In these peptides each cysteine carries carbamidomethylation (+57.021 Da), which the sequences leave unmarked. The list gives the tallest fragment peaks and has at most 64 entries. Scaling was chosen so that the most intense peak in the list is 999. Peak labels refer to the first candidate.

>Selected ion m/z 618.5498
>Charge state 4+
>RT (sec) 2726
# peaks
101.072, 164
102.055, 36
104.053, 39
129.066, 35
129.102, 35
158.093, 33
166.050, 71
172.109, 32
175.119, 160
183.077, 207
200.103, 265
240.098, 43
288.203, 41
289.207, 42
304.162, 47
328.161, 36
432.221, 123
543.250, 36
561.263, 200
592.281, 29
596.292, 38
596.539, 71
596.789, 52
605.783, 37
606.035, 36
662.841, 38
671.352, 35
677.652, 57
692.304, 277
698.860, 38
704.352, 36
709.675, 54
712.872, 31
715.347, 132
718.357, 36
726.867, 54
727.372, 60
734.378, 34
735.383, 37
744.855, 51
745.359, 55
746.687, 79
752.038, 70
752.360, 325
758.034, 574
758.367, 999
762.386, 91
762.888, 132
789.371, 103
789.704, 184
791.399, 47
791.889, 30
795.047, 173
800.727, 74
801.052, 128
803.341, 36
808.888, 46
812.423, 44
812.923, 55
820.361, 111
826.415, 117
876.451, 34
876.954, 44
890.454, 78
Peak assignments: 175.119: y1 | 304.162: y2 | 432.221: y3 | 561.263: y4 | 692.304: y5 | 820.361: y6 | 744.855: y11²⁺ | 808.888: y12²⁺ | 677.652: y15³⁺ | 715.347: y16³⁺ | 758.034: y17³⁺ | 800.727: y18³⁺ | 200.103: b2 | 328.161: b3 | 762.386: b12²⁺ | 826.415: b13²⁺ | 890.454: b14²⁺ | 158.093: y1-NH3 | 543.250: y4-H2O | 803.341: y6-NH3 | 183.077: b2-NH3 | 172.109: a2 | 101.072: Q immonium | 102.055: E immonium | 104.053: M immonium | 745.359: y11²⁺ isotope | 758.367: y17³⁺ isotope | 762.888: b12²⁺ isotope
Potential peptides:
- AQQLREEQQRQQQQMEQER	99%
Modifications: none
Molecular formula: C97H163N37O37S
Explained intensity: 65%
Bond coverage: 13 of 18
Organism: Homo sapiens

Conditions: This sample is of Homo sapiens origin. Conditions of this sample: material: cells; extract: HLA class I bound peptides (immunoprecipitation); fraction: SCX fraction 2. Fragmentation type: HCD.